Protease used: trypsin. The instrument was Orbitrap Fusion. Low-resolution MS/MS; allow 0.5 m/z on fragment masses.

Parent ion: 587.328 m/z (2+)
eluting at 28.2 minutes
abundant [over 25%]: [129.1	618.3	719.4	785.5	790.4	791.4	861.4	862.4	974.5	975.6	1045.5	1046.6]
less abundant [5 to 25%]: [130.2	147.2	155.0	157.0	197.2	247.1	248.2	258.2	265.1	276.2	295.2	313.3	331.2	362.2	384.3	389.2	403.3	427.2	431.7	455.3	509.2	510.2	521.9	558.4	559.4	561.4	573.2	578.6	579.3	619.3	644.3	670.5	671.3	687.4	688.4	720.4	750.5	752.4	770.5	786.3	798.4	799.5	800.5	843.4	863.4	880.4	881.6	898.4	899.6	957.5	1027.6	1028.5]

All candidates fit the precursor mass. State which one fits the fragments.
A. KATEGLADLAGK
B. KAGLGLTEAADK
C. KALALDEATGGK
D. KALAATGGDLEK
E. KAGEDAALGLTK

Option D. Tally of matched b and y ions: 8 for A, 6 for B, 10 for C, 18 for D and 5 for E.

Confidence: 99%
Fragment annotation:
- 129.1: y1-H2O
- 147.2: y1
- 258.2: y2-H2O
- 276.2: y2
- 295.2: b3-H2O
- 313.3: b3
- 384.3: b4
- 389.2: y3
- 427.2: a5
- 455.3: b5
- 561.4: y5
- 578.6: parent-H2O++
- 618.3: y6
- 619.3: y6 iso1
- 670.5: b8
- 719.4: y7
- 720.4: y7 iso1
- 785.5: b9
- 786.3: b9 iso1
- 790.4: y8
- 791.4: y8 iso1
- 843.4: y9-H2O
- 861.4: y9
- 862.4: y9 iso1
- 881.6: b10-NH3
- 898.4: b10
- 957.5: y10-NH3
- 974.5: y10
- 975.6: y10 iso1
- 1027.6: b11
- 1045.5: y11
- 1046.6: y11 iso1